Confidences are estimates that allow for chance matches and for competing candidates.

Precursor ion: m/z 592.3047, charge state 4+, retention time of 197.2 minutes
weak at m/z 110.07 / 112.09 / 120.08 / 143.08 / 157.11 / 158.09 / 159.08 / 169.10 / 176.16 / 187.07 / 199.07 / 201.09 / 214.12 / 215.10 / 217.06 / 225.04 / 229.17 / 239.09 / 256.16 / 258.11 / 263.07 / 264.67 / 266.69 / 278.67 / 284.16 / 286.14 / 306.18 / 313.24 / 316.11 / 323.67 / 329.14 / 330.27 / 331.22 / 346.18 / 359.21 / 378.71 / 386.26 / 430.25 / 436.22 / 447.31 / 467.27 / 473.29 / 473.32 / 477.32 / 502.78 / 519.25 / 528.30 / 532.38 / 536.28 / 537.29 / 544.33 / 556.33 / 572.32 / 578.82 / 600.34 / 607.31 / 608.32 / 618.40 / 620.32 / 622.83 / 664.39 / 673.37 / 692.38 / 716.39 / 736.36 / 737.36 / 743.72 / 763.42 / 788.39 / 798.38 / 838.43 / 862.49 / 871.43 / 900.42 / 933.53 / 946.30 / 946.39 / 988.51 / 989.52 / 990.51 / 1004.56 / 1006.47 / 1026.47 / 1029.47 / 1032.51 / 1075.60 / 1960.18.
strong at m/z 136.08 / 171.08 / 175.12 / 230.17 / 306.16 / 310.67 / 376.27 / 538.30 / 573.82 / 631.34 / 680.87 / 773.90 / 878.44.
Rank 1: M(ox)DK(tmt)AEDAVDAAAASNEK(tmt)R
Estimated probability: 99%
Also possible: none close
Modified residues: oxidation on M1, a TMT 6/10/11-plex tag on K3 and a TMT 6/10/11-plex tag on K17
Theoretical neutral mass: 2365.1949 Da
Matched intensity: 47%
Backbone bonds with an ion: 15 of 17
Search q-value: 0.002
Protein: Fungal lipase-type domain-containing protein (CHLRE_09g390615v5, A0A2K3DE56)
Organism: Chlamydomonas reinhardtii
Neutral mass: 2365.190 Da
Stretches of unproven order: M1-D2, S14-N15
Interpreted peaks: 175.12 is y1 | 532.38 is y2 | 266.69 is y2^2 | 331.22 is y3^2 | 862.49 is y5 | 933.53 is y6 | 467.27 is y6^2 | 1004.56 is y7 | 502.78 is y7^2 | 1075.60 is y8 | 538.30 is y8^2 | 573.82 is y9^2 | 631.34 is y10^2 | 680.87 is y11^2 | 716.39 is y12^2 | 773.90 is y13^2 | 838.43 is y14^2 | 263.07 is b2 | 620.32 is b3 | 310.67 is b3^2 | 346.18 is b4^2 | 1006.47 is b7 | 157.11 is y1-18 | 158.09 is y1-17 | 622.83 is y10-17^2 | 199.07 is b2-64 | 556.33 is b3-64 | 871.43 is b6-64 | 214.12 is int(AAA) | 258.11 is int(DAA) | 286.14 is int(DAV) | 316.11 is int(AED) | 329.14 is int(DAAA) | 544.33 is int(DK(tmt)A) | 673.37 is int(DK(tmt)AE) | 112.09 is imm R-17 | 230.17 is tag ion

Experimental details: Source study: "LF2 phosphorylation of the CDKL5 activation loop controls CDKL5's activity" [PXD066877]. Taxon: Chlamydomonas reinhardtii. Sample details: method: TMT 6-plex, Q Exactive Plus. The peptides come from proteins digested with trypsin. The technique used to fragment the peptides was HCD.